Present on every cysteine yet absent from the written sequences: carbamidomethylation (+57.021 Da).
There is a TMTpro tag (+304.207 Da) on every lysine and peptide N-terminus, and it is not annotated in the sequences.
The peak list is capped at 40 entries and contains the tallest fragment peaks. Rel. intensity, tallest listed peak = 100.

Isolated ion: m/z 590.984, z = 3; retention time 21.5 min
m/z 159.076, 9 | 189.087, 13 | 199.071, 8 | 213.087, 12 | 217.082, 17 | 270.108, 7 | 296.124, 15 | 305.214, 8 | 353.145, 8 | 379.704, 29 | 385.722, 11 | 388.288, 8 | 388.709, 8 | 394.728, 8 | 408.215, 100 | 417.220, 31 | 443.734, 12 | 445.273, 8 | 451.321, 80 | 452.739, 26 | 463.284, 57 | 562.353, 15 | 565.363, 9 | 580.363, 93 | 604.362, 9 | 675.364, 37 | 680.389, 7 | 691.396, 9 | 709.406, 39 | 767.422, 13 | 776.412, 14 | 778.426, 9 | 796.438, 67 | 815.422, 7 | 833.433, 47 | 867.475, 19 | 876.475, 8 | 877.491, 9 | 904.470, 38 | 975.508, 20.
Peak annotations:
451.321	y1
580.363	y2
709.406	y3
796.438	y4
867.475	y5
463.284	b2
675.364	b4
776.412	b5
833.433	b6
904.470	b7
975.508	b8
562.353	y2-18
691.396	y3-18
778.426	y4-18
445.273	b2-18
815.422	b6-18
876.475	a7
159.076	internal TG
189.087	internal DT-28
199.071	internal DT-18
213.087	internal PD
217.082	internal DT
305.214	cleaved tag
Peptide call: GTPDTGAASEEK, probability 0.99
PTMs: only the fixed ones
Theoretical neutral mass: 1769.9293 Da
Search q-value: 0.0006

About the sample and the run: The material is from Mus musculus. Proximity biotinylation with an Arl13b-TurboID knock-in mouse was used to map the proteome of primary cilia in brain and compare it with kidney cilia. Streptavidin-enriched biotinylated proteins from TurboID and control tissues were quantified by multiplexed TMTpro proteomics after high-pH fractionation. Recorded for this sample: extract: streptavidin-enriched biotinylated proteins; fraction: fraction 3. The digestion used trypsin. Spectra were acquired by HCD fragmentation.